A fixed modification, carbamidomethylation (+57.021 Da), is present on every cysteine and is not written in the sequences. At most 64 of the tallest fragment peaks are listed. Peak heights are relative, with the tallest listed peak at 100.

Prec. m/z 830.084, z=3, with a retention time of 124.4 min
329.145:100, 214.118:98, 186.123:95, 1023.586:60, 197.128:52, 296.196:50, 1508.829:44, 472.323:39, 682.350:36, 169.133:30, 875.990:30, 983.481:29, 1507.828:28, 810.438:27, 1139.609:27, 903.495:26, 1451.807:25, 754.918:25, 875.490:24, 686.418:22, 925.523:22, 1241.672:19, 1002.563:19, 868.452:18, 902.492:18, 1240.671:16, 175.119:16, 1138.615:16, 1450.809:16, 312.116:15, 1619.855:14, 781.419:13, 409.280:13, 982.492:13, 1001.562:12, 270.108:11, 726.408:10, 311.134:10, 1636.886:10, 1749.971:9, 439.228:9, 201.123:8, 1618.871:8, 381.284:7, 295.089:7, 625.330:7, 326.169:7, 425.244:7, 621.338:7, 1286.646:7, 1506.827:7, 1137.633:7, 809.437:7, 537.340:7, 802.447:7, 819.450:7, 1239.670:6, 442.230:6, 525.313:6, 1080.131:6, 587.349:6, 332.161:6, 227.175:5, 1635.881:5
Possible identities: {"LSMIEVATDGSVFGVNSVGSVYTR": 0.90}
Mods: none
Monoisotopic mass: 2487.2315 Da
Share of listed intensity explained: 10%
Backbone bonds with an ion: 9 of 23
Stretches of unproven order: L1-S2, I4-V15, S20-V21, Y22-T23
Assignments:
682.350	y6
868.452	y8
175.119	y1
781.419	y7
982.492	y9
439.228	y3
201.123	b2
625.330	y5
332.161	b3
Likely co-fragmented peptide: NVDLPVVLQGPITHVTDVDAILR, 3+, precursor 828.80. Ions: b2 214.118, b3 329.145, b4 442.230, y4 472.323, y5 587.349, y6 686.418, y8 902.492, y9 1001.562, y10 1138.615, y11 1239.670, y14 1506.827

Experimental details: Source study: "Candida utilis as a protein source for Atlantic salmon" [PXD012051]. Sampled organism(s): Salmo salar. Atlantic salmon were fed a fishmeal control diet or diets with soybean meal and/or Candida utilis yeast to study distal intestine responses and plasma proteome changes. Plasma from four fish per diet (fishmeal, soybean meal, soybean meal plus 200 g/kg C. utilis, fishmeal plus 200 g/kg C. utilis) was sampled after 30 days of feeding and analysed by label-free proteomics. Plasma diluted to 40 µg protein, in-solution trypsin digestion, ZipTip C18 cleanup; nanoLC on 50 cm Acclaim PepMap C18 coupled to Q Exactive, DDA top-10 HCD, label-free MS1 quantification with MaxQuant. Sample details: material: blood plasma. Proteins were digested with trypsin. Mass spectrometer used: Q Exactive.